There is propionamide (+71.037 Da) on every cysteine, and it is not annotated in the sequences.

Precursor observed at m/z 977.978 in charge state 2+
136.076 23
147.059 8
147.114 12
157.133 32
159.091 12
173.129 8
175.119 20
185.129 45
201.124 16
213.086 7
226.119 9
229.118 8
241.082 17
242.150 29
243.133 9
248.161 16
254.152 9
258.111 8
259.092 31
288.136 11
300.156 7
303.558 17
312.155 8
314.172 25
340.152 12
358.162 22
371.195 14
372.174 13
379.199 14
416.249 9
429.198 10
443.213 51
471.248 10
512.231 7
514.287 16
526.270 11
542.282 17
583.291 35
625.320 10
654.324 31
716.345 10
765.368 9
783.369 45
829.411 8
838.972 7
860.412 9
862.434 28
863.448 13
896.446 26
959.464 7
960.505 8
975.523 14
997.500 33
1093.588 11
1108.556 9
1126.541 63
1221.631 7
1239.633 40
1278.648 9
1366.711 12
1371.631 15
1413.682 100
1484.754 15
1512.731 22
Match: ALEEVCIETIEAGFMTK, firm
Chemical formula: C85H139N19O29S2
Theoretical neutral mass: 1953.9428 Da
Share of listed intensity explained: 70%
Bonds covered: 15 of 16
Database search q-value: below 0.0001
Protein match: Isocitrate dehydrogenase [NADP] cytoplasmic (IDH1, Q9XSG3)
Protein's organism: Bos taurus
Ion assignments: 147.114 y1 | 157.133 a2 | 185.129 b2 | 201.124 EV-CO internal | 229.118 EV internal | 241.082 EE-H2O internal | 243.133 LE internal | 248.161 y2 | 258.111 EAG internal | 259.092 EE internal | 288.136 CI internal | 314.172 b3 | 340.152 EEV-H2O internal | 358.162 EEV internal | 371.195 IEAG internal | 372.174 LEE internal | 379.199 y3 | 443.213 b4 | 471.248 LEEV internal | 514.287 a5 | 526.270 y4 | 542.282 b5 | 583.291 y5 | 654.324 y6 | 765.368 y7-H2O | 783.369 y7 | 829.411 b7 | 896.446 y8 | 997.500 y9 | 1126.541 y10 | 1221.631 y11-H2O | 1239.633 y11 | 1413.682 y12 | 1512.731 y13

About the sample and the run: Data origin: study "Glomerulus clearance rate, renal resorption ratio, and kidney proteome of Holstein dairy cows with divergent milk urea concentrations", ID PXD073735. The specimen is from Bos taurus. Experimental condition: strain: German Holstein; material: kidney cortex and medulla; medium: total mixed ration, 15% crude protein. Proteolytic enzyme: trypsin. These spectra were measured on Q Exactive HF.